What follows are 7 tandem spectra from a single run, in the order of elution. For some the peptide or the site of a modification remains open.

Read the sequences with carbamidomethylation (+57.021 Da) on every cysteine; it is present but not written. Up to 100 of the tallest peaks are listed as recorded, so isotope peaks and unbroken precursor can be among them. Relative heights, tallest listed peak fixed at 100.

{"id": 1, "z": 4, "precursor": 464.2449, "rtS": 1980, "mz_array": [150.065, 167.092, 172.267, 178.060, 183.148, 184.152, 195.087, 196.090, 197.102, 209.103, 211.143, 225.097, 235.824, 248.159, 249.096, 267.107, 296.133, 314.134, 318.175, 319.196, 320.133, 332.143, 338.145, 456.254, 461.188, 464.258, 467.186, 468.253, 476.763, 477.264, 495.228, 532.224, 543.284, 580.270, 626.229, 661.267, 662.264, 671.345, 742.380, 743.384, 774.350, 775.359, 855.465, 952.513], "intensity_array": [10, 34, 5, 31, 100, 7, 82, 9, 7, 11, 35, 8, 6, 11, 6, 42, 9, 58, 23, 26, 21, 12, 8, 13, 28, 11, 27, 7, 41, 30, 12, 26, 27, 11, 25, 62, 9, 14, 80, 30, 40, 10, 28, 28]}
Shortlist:
- GHHEAEIKPLAQSHATK | 50%
- GHHEAELKPLAQSHATK | 50%
Measured neutral mass: 1852.950 Da
Peak annotations, assuming the first: 167.092 -> a2 | 183.148 -> internal PL-CO | 184.152 -> internal PL-CO M+1 | 195.087 -> b2 | 196.090 -> b2 M+1 | 197.102 -> internal SH-CO | 209.103 -> internal HA | 211.143 -> internal PL | 225.097 -> internal SH | 248.159 -> y2 | 249.096 -> internal HE-H2O | 267.107 -> internal HE | 296.133 -> internal SHA | 314.134 -> b3-H2O | 318.175 -> y9³⁺ | 319.196 -> y3 | 320.133 -> internal HEA-H2O | 332.143 -> b3 | 338.145 -> internal HEA | 456.254 -> y4 | 461.188 -> b4 | 467.186 -> internal HEAE | 468.253 -> y9-NH3²⁺ | 476.763 -> y9²⁺ | 477.264 -> y9²⁺ M+1 | 532.224 -> b5 | 543.284 -> y5 | 661.267 -> b6 | 671.345 -> y6 | 742.380 -> y7 | 743.384 -> y7 M+1 | 774.350 -> b7 | 775.359 -> b7 M+1 | 855.465 -> y8 | 952.513 -> y9

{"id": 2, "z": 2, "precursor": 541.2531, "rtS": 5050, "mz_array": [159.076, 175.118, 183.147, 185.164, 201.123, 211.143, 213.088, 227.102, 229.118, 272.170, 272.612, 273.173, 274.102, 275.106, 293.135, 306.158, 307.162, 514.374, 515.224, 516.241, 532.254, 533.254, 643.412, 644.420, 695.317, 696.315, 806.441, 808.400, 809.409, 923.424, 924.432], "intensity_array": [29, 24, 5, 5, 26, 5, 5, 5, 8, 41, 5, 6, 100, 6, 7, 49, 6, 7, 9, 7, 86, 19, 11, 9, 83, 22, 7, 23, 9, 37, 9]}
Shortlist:
- SADIYPEMR | 99%
Modifications: none
Cleavages seen: 6 of 8
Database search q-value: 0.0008
Measured neutral mass: 1080.492 Da
Peak annotations: 159.076 -> b2 | 175.118 -> y1 | 201.123 -> internal DI-CO | 227.102 -> internal PE | 229.118 -> internal DI | 274.102 -> b3 | 275.106 -> b3 M+1 | 306.158 -> y2 | 307.162 -> y2 M+1 | 515.224 -> y4-NH3 | 532.254 -> y4 | 533.254 -> y4 M+1 | 695.317 -> y5 | 696.315 -> y5 M+1 | 808.400 -> y6 | 809.409 -> y6 M+1 | 923.424 -> y7 | 924.432 -> y7 M+1

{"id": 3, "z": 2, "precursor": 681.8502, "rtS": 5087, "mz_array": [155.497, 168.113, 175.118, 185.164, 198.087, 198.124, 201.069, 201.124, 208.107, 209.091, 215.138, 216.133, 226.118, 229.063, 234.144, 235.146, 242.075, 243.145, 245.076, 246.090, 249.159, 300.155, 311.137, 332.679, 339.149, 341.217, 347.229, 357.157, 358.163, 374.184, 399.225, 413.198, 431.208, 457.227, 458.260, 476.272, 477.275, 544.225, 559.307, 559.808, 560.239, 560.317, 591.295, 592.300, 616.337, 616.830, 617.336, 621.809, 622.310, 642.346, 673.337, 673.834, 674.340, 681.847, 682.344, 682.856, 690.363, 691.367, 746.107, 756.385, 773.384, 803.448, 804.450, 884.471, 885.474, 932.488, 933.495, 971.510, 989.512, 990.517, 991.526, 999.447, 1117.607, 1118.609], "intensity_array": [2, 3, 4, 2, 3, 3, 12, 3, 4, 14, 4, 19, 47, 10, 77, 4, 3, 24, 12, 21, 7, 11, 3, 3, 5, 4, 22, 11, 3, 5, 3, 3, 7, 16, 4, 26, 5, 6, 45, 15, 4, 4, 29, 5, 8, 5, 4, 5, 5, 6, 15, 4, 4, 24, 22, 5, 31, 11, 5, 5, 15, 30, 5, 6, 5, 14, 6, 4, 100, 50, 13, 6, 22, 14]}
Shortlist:
- MNKGELVDEISK | 99%
Modifications: none
Cleavages seen: 10 of 11
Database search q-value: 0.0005
Measured neutral mass: 1361.686 Da
Peak annotations: 201.124 -> internal IS | 216.133 -> y2-H2O | 229.063 -> b2-NH3 | 234.144 -> y2 | 235.146 -> y2 M+1 | 243.145 -> internal NK | 245.076 -> internal DE | 246.090 -> b2 | 300.155 -> internal GEL | 347.229 -> y3 | 357.157 -> b3-NH3 | 358.163 -> internal DEI | 374.184 -> b3 | 399.225 -> internal GELV | 413.198 -> b4-H2O | 431.208 -> b4 | 457.227 -> internal ELVD | 458.260 -> y4-H2O | 476.272 -> y4 | 477.275 -> y4 M+1 | 559.307 -> y10²⁺ | 559.808 -> y10²⁺ M+1 | 560.239 -> b5 | 591.295 -> y5 | 592.300 -> y5 M+1 | 616.337 -> y11²⁺ | 673.337 -> b6 | 674.340 -> b6 M+1 | 681.847 -> precursor²⁺ | 682.344 -> precursor²⁺ M+1 | 690.363 -> y6 | 691.367 -> y6 M+1 | 803.448 -> y7 | 804.450 -> y7 M+1 | 932.488 -> y8 | 933.495 -> y8 M+1 | 971.510 -> y9-H2O | 989.512 -> y9 | 990.517 -> y9 M+1 | 991.526 -> y9 M+2 | 999.447 -> b9-NH3 | 1117.607 -> y10 | 1118.609 -> y10 M+1

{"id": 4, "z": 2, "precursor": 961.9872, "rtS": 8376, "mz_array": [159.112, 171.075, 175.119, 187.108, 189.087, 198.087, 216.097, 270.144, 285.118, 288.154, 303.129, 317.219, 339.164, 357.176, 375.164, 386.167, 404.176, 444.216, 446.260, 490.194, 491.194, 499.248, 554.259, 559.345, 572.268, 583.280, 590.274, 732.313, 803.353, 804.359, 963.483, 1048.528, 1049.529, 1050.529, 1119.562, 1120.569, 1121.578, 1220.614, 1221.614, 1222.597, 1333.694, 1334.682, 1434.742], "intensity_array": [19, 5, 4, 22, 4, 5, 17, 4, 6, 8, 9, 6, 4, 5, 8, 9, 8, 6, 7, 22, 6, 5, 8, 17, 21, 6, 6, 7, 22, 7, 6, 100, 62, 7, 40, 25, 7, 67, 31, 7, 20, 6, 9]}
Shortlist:
- SVTSNTLTAPYNDLEAVK | 99%
Modifications: none
Cleavages seen: 10 of 17
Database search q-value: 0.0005
Measured neutral mass: 1921.960 Da
Peak annotations: 159.112 -> a2 | 171.075 -> internal TS-H2O | 187.108 -> b2 | 189.087 -> internal TS | 198.087 -> internal NT-H2O | 216.097 -> internal NT | 270.144 -> b3-H2O | 285.118 -> internal TSN-H2O | 288.154 -> b3 | 303.129 -> internal TSN | 317.219 -> y3 | 357.176 -> b4-H2O | 375.164 -> internal PYN | 404.176 -> internal TSNT | 446.260 -> y4 | 490.194 -> internal PYND | 491.194 -> internal PYND M+1 | 559.345 -> y5 | 572.268 -> b6-H2O | 590.274 -> b6 | 1048.528 -> y9 | 1049.529 -> y9 M+1 | 1050.529 -> y9 M+2 | 1119.562 -> y10 | 1120.569 -> y10 M+1 | 1121.578 -> y10 M+2 | 1220.614 -> y11 | 1221.614 -> y11 M+1 | 1333.694 -> y12 | 1434.742 -> y13

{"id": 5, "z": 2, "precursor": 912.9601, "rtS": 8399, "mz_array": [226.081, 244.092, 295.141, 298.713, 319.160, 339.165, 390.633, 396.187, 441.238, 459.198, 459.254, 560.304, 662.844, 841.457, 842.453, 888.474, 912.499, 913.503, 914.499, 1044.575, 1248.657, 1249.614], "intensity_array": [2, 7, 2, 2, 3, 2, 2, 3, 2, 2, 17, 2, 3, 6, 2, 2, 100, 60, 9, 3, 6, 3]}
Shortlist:
- ENLGYGFGVNTLTPSQK | 90%
Modifications: none
Cleavages seen: 6 of 16
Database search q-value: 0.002
Measured neutral mass: 1823.906 Da
Peak annotations: 226.081 -> b2-H2O | 244.092 -> b2 | 339.165 -> b3-H2O | 396.187 -> b4-H2O | 441.238 -> y4-H2O | 459.254 -> y4 | 560.304 -> y5 | 888.474 -> y8 | 1044.575 -> y10 | 1248.657 -> y12

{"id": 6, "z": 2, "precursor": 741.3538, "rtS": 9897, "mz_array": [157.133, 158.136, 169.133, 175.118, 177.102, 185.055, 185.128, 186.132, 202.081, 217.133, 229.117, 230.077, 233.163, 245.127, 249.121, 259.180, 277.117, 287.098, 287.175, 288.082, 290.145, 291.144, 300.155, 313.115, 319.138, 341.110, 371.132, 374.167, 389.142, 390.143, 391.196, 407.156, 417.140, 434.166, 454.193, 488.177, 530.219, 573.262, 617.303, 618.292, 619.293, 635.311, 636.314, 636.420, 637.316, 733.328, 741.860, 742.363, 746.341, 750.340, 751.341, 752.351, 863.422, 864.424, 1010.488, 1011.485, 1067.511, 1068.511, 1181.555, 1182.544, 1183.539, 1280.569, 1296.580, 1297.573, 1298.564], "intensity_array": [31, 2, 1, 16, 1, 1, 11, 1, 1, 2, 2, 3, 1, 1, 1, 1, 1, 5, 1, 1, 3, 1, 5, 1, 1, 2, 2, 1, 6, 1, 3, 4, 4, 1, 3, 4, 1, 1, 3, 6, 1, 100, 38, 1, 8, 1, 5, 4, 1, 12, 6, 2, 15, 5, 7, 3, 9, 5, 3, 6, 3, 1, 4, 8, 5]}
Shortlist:
- AIDDGFIDPFTDR | 90%
Modifications: none
Cleavages seen: 10 of 12
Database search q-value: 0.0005
Measured neutral mass: 1480.693 Da
Peak annotations: 157.133 -> a2 | 158.136 -> a2 M+1 | 175.118 -> y1 | 185.128 -> b2 | 186.132 -> b2 M+1 | 217.133 -> internal PF-CO | 229.117 -> internal ID | 245.127 -> internal PF | 249.121 -> internal FT | 288.082 -> internal DDG | 290.145 -> y2 | 300.155 -> b3 | 374.167 -> y3-NH3 | 391.196 -> y3 | 454.193 -> b5-H2O | 617.303 -> y5-H2O | 618.292 -> y5-NH3 | 619.293 -> y5-NH3 M+1 | 635.311 -> y5 | 636.314 -> y5 M+1 | 637.316 -> y5 M+2 | 750.340 -> y6 | 751.341 -> y6 M+1 | 752.351 -> y6 M+2 | 863.422 -> y7 | 864.424 -> y7 M+1 | 1010.488 -> y8 | 1011.485 -> y8 M+1 | 1067.511 -> y9 | 1068.511 -> y9 M+1 | 1182.544 -> y10 | 1183.539 -> y10 M+1 | 1297.573 -> y11

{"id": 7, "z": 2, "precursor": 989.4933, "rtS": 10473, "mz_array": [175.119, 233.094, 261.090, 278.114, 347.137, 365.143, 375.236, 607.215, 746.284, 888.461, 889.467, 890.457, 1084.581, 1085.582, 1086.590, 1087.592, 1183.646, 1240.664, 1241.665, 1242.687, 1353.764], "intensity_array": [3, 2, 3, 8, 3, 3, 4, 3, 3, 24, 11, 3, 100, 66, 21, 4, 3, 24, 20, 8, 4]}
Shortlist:
- EMYNSLGVPVPGMVESIR | 90%
Modifications: none
Cleavages seen: 8 of 17
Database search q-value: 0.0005
Measured neutral mass: 1976.972 Da
Peak annotations: 175.119 -> y1 | 233.094 -> a2 | 261.090 -> b2 | 278.114 -> internal YN | 347.137 -> internal YNS-H2O | 365.143 -> internal YNS | 375.236 -> y3 | 607.215 -> b5-H2O | 888.461 -> y8 | 889.467 -> y8 M+1 | 1084.581 -> y10 | 1085.582 -> y10 M+1 | 1086.590 -> y10 M+2 | 1087.592 -> y10 M+3 | 1183.646 -> y11 | 1240.664 -> y12 | 1241.665 -> y12 M+1 | 1353.764 -> y13

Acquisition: Hand-picked colonies rinsed in filtered seawater, collected on 0.2 µm filters and flash frozen; SDS protein extraction, tube-gel trypsin digestion; 4 h C18 nanoLC gradient on a Q Exactive HF, MS1 m/z 380-1280, data-dependent acquisition. Recorded for this sample: organism: Trichodesmium; material: colonies of mixed morphology; setting: open ocean surface, subtropical Atlantic; extract: SDS protein extract, tryptic digest. The digesting enzyme was trypsin. Run on Q Exactive HF.